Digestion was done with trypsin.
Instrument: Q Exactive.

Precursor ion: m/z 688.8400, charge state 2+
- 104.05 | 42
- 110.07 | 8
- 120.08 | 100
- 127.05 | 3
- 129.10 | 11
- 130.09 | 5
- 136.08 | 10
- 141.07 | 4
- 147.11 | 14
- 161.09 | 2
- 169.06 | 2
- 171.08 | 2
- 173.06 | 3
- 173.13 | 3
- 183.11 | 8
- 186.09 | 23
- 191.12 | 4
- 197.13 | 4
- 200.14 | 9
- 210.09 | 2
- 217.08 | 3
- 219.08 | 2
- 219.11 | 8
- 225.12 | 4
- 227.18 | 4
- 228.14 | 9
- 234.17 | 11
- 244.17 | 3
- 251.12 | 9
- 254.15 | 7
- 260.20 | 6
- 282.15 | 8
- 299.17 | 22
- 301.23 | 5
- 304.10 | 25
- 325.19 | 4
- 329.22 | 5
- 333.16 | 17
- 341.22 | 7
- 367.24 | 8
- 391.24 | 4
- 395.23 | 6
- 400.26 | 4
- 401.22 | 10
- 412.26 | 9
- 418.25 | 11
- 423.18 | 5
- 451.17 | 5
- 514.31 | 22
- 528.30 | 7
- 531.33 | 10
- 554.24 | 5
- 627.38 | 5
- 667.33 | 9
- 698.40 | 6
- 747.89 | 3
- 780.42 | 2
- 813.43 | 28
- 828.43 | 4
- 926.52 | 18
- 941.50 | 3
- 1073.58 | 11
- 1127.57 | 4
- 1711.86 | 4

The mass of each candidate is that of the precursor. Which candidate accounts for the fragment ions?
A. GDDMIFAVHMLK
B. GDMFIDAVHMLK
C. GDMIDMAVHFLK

B, namely GDMFIDAVHMLK.

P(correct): 99%
Annotation: imm. F = 120.08; imm. M = 104.05; y7 = 813.43; b3 = 304.10; y8 = 926.52; y1 = 147.11; y1-H2O = 129.10; y9 = 1073.58; imm. H = 110.07; y4 = 528.30; y6 = 698.40; y2 = 260.20; y1-NH3 = 130.09; b4 = 451.17; y3 = 391.24; b2 = 173.06